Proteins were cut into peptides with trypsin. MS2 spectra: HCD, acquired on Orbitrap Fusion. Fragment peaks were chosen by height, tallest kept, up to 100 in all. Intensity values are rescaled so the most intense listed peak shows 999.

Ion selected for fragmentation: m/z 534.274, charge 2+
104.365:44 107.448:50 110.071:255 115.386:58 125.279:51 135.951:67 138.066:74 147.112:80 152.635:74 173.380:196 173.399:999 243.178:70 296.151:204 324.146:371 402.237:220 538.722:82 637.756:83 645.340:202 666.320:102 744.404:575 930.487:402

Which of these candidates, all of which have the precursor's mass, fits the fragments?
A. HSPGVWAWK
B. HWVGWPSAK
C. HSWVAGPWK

Option B, HWVGWPSAK.

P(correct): 99%
Assigned peaks:
147.112  y1
402.237  y4
645.340  y6
744.404  y7
930.487  y8
324.146  b2
666.320  b5
296.151  a2
110.071  Imm-H